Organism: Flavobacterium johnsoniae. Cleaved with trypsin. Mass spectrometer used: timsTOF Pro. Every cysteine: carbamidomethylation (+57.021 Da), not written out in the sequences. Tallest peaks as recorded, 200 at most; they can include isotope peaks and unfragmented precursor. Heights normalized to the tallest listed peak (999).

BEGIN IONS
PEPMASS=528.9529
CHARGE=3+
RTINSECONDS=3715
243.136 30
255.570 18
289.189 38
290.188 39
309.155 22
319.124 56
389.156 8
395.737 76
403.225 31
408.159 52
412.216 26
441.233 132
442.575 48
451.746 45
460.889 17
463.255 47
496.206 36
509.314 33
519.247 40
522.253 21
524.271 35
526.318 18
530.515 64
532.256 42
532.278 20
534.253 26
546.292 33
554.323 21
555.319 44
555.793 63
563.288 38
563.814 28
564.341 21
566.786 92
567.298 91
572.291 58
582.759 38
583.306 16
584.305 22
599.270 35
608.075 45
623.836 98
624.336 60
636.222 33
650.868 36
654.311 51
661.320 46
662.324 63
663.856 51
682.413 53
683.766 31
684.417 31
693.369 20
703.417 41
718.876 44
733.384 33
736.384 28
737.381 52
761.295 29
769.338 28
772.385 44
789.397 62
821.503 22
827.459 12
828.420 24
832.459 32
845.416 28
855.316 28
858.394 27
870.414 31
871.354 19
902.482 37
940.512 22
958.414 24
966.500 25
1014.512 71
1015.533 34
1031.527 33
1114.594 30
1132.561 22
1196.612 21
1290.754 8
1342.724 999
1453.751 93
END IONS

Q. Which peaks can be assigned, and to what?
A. 243.136 is b2 | 289.189 is y3 | 403.225 is y4 | 441.233 is internal EPIT | 451.746 is y8^2 | 532.278 is y5 | 554.323 is b5 | 566.786 is y10^2 | 583.306 is b10-17^2 | 661.320 is y6 | 682.413 is internal PITEIK | 736.384 is y13^2 | 772.385 is y7-17 | 789.397 is y7 | 902.482 is y8 | 1014.512 is y9-17 | 1031.527 is y9 | 1114.594 is y10-18 | 1132.561 is y10 | 1342.724 is y12 | 1453.751 is y13-18

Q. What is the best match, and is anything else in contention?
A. IEPITEIKEENAAK
How sure: 99%

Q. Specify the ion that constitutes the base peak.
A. Peak m/z 1342.724 -> y12: the last 12 residues (PITEIKEENAAK), charge 1+.